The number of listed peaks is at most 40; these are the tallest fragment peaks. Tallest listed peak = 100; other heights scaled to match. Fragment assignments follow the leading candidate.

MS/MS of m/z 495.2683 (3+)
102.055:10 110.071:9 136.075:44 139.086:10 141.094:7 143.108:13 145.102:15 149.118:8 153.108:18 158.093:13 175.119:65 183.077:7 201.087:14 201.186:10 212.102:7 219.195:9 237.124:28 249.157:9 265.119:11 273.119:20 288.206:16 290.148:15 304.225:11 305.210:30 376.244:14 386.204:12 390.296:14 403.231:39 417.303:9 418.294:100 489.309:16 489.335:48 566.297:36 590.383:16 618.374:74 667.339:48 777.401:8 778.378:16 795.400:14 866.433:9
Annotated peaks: 175.12 (y1 +R); 290.15 (y2 +D); 403.23 (y3 +L); 566.30 (y4 +Y); 667.34 (y5 +T); 795.40 (y6 +Q); 866.43 (y7 +A); 418.29 (b1 +[+304.2054]-L); 489.34 (b2 +A); 618.37 (b3 +E); 158.09 (y1-NH3); 273.12 (y2-NH3); 386.20 (y3-NH3); 777.40 (y6-H2O); 778.38 (y6-NH3); 390.30 (a1); 590.38 (a3); 183.08 (int AE-H2O); 201.09 (int AE); 237.12 (int TY-CO); 265.12 (int TY); 102.06 (immonium E); 136.08 (immonium Y); 305.21 (intact tag)
Candidate sequences: {"[+304.2054]-LAEAQTYLDR": "near certain"}
PTMs: an iTRAQ 8-plex tag on the N-terminus; Calculated monoisotopic mass: 1482.7985 Da; Mass error: -10.4 ppm; Share of listed intensity explained: 79%; Bond coverage: 9 of 9; Source protein: Interferon induced protein with tetratricopeptide repeats 1 (IFIT1, A0ABI7WC01); Location: 125-134; Taxon: Felis catus; Order not fixed by the main ion series: none

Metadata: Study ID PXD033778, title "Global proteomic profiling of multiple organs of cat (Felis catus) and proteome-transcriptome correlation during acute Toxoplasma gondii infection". The biological material was derived from Felis catus. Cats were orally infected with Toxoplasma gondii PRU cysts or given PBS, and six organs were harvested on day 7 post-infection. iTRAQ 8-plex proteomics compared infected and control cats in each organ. Sample conditions: time: 7 days post-infection. Enzyme used for proteolysis: trypsin. Acquisition instrument: TripleTOF 5600.